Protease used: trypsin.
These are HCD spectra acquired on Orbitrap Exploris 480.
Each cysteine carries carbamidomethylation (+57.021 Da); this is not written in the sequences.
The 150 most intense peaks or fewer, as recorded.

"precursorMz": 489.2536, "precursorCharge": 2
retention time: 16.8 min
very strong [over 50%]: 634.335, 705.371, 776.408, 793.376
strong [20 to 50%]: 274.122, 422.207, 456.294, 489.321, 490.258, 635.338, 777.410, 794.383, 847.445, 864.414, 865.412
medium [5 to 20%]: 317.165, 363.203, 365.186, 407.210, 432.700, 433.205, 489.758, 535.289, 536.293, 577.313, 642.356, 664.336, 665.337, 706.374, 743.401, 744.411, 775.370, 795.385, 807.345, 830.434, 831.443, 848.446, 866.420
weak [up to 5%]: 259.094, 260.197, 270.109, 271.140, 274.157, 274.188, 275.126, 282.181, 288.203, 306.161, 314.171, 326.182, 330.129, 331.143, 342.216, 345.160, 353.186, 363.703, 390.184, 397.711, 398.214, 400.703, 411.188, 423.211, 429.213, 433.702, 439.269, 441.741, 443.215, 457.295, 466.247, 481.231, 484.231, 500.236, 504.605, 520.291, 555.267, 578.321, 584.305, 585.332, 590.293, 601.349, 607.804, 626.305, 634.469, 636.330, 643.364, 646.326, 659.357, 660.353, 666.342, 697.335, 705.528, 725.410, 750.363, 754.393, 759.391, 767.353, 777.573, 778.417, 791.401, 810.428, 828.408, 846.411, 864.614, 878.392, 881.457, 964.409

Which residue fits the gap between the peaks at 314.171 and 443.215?
A residue mass of 129.043, that of glutamate (E), matches the observed gap of 129.044.

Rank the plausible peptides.
LAEELGMSK [high]

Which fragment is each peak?
y7 = 793.376, y8 = 864.414, y7 13C = 794.383, y8 13C = 865.412, y4 = 422.207, y6 = 664.336, y5 = 535.289, y7 13C2 = 795.385, y7-18 = 775.370, y8 13C2 = 866.420, y6 13C = 665.337, y3 = 365.186, y5 13C = 536.293, b3 = 314.171, y4 13C = 423.211, y6-18 = 646.326, b4 = 443.215, AEE internal = 330.129, y6 13C2 = 666.342

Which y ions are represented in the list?
y3, y4, y5, y6, y7 and y8.